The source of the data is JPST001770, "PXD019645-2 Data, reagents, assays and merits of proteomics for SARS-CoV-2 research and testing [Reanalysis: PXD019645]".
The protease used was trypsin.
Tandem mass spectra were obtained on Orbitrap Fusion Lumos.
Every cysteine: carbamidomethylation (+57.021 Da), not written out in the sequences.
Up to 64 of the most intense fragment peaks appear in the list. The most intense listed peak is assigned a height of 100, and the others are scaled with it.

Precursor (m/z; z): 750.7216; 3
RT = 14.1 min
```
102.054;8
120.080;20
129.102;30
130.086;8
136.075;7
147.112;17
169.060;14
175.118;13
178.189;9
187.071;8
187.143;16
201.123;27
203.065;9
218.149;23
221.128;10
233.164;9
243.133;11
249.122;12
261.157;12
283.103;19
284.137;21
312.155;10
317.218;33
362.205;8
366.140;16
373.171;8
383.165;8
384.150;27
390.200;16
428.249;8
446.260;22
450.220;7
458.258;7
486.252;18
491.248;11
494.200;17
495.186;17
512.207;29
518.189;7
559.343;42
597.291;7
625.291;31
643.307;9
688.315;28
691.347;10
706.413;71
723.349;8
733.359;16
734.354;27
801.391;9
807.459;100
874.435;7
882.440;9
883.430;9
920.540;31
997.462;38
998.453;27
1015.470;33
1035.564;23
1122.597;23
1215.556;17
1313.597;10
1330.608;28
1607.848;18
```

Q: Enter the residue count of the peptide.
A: The peptide has 20 residues.

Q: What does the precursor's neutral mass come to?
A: The m/z less the proton mass (1.00728), all multiplied by 3, is 2249.143 Da.

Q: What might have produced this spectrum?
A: EGNTQIKEDLSDLTFLEVAK [99%]

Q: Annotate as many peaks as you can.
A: 102.054 a1 | 120.080 immonium F | 129.102 y1-H2O | 130.086 y1-NH3 | 147.112 y1 | 169.060 b2-H2O | 187.071 b2 | 201.123 y2-NH3 | 203.065 internal-SD | 218.149 y2 | 221.128 internal-TF-CO | 233.164 internal-FL-CO | 243.133 internal-LE | 249.122 internal-TF | 261.157 internal-FL | 283.103 b3-H2O | 317.218 y3 | 362.205 internal-LTF | 373.171 internal-KED | 384.150 b4-H2O | 390.200 internal-FLE | 428.249 y4-H2O | 446.260 y4 | 486.252 internal-IKED | 491.248 internal-TFLE | 512.207 b5-H2O | 559.343 y5 | 625.291 b6-H2O | 643.307 b6 | 706.413 y6 | 807.459 y7 | 920.540 y8 | 997.462 b9-H2O | 1015.470 b9 | 1035.564 y9 | 1122.597 y10 | 1330.608 b12 | 1607.848 y14

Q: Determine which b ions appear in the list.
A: b2, b6, b9 and b12.

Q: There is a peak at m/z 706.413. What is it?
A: The signal at m/z 706.413 corresponds to y6, namely the last 6 residues (FLEVAK), charge 1+.

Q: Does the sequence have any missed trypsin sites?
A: Cleavage did not occur after K7; the total is 1.